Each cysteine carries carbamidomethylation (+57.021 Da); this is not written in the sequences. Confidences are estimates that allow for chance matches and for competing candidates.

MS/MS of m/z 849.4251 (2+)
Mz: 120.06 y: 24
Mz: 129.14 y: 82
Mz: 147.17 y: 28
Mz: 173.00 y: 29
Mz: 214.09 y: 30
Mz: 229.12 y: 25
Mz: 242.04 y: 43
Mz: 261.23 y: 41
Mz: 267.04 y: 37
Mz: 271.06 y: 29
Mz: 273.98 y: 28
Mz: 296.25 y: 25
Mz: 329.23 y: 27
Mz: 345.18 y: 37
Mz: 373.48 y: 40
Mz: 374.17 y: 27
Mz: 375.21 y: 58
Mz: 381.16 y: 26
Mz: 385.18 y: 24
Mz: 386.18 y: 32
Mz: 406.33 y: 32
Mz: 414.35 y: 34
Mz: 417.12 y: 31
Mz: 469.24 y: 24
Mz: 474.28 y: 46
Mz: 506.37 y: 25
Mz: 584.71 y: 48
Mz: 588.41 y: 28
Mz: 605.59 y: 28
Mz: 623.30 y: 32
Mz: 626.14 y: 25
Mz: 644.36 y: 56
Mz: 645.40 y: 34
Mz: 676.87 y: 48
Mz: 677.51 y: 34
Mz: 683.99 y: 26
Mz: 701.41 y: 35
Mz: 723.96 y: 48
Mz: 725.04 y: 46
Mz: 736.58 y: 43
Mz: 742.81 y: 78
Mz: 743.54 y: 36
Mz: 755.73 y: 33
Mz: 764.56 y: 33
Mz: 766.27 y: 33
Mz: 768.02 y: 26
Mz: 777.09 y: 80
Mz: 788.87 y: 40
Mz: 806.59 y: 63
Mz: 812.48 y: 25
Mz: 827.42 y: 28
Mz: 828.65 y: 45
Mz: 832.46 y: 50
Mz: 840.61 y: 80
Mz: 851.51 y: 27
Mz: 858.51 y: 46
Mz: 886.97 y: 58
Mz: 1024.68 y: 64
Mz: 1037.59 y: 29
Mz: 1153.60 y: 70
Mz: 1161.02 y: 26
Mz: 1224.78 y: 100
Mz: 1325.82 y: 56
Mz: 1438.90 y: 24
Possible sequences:
- KMLTAEGSAMTASMLR | 90%
Mods: none
Error: +2.7 ppm
Explained intensity: 20%
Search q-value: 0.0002
Fragment annotation:
y4+: 506.37
y10+: 1024.68
y11+: 1153.60
y12+: 1224.78
y13+: 1325.82
y14+: 1438.90
b3+: 373.48
b4+: 474.28
p-H2O++: 840.61

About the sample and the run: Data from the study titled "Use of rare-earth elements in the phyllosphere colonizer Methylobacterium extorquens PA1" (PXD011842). The material is from Methylorubrum extorquens PA1. Recorded for this sample: strain: PA1; material: bacterial cells. The protease here was trypsin. Tandem mass spectra were obtained on Orbitrap Fusion by means of HCD fragmentation. Fragments were measured at unit resolution, so match them within 0.5 m/z.